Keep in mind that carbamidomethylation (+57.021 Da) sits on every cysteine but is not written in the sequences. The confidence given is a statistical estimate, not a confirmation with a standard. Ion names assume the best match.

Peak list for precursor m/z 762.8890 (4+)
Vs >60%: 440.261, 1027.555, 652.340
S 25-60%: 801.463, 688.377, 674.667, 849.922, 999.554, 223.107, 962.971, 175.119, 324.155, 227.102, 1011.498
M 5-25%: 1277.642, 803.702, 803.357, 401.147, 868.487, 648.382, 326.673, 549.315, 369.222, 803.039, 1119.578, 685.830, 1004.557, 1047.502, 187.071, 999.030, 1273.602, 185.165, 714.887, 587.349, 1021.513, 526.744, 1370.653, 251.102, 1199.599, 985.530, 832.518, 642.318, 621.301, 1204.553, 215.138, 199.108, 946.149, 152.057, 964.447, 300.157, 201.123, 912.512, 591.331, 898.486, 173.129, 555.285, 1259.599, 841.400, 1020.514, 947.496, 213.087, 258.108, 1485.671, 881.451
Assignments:
| m/z | ion |
|---|---|
| 175.119 | y1 +R |
| 369.222 | y3 +PP |
| 440.261 | y4 +A |
| 555.285 | y5 +D |
| 652.340 | y6 +P |
| 326.673 | y6^2+ |
| 526.744 | y10^2+ |
| 849.922 | y17^2+ |
| 962.971 | y19^2+ +PE |
| 642.318 | y19^3+ |
| 1011.498 | y20^2+ +P |
| 674.667 | y20^3+ |
| 688.377 | b6 |
| 801.463 | b7 +L |
| 1027.555 | b9 +PE |
| 999.030 | b19^2+ |
| 1273.602 | y13-H2O |
| 841.400 | y17-NH3^2+ |
| 999.554 | a9 |
| 187.071 | int(DA) |
| 199.108 | int(PE-CO) |
| 213.087 | int(DP) |
| 227.102 | int(PE) |
| 324.155 | int(PEP) |
| 401.147 | int(PGMD) |
Best hit: VGLRFDLPEPPEPPRGPAAPGMDPDAPPR [probable, 90%]
Chemical formula: C136H210N38O40S
Precursor error: -0.6 ppm
Cleavages seen: 11 of 28
Species: Ruegeria pomeroyi
Neutral mass: 3047.527 Da
Residues the ladder does not order: V1-D6, P8-E9, P11-E12, P13-A19, P20-D23

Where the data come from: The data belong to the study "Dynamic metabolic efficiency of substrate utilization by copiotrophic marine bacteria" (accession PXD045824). Species in the dataset: Alteromonas macleodii and Ruegeria pomeroyi DSS-3. Conditions of this sample: strain: DSS-3; material: cells; medium: glucose + acetate. The digest was prepared with trypsin. The mass spectrometer used for acquisition was Orbitrap Fusion.